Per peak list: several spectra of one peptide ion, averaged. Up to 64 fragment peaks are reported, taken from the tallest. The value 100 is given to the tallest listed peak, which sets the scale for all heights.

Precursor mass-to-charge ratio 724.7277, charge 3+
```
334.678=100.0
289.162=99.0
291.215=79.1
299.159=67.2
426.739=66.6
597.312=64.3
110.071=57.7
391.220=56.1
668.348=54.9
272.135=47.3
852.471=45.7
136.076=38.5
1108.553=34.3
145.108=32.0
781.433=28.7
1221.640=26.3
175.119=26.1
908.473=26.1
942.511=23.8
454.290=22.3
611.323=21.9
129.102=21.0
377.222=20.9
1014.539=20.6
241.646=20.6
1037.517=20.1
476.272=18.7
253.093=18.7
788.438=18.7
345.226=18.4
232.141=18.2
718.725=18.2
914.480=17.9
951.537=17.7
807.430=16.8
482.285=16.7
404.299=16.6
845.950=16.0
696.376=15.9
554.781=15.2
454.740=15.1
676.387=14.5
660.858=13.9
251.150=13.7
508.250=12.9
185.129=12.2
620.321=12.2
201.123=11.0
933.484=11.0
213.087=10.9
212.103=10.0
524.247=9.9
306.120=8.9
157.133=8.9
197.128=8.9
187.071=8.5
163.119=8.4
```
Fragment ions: {"y_1+": 175.119, "y_2+": 289.162, "y_4+": 676.387, "y_5+": 807.430, "y_6+": 908.473, "y_6++": 454.740, "y_7+": 1037.517, "y_8+": 1108.553, "y_8++": 554.781, "y_9+": 1221.640, "y_9++": 611.323, "y_10++": 660.858, "y_11++": 696.376, "y_13++": 788.438, "y_14++": 845.950, "y_15++": 914.480, "b_1+": 232.141, "b_2+": 345.226, "b_3+": 482.285, "b_3++": 241.646, "b_4+": 597.312, "b_4++": 299.159, "b_5+": 668.348, "b_5++": 334.678, "b_6+": 781.433, "b_6++": 391.220, "b_7+": 852.471, "b_7++": 426.739, "b_8+": 951.537, "b_8++": 476.272, "b_15++": 942.511, "y_2-NH3+": 272.135, "a_3+": 454.290, "parent-H2O+++": 718.725, "AL-CO internal": 157.133, "AL internal": 185.129, "DA internal": 187.071, "LH internal": 251.150, "HD internal": 253.093, "TMK(+144.10)D internal": 620.321, "Imm-H": 110.071, "whole tag": 145.108}
Top hit: (+144.10)-SLHDALAVLAETMK(+144.10)DNR
Estimated probability: 99%
Mods: an iTRAQ 4-plex tag on the N-terminus and an iTRAQ 4-plex tag on K14
Molecular formula: C87[13C]6H158N26[15N]2O29S
Explained intensity: 81%
Cleavages seen: 15 of 16

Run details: The sample was obtained from Plasmodium falciparum. Precursors were fragmented using HCD.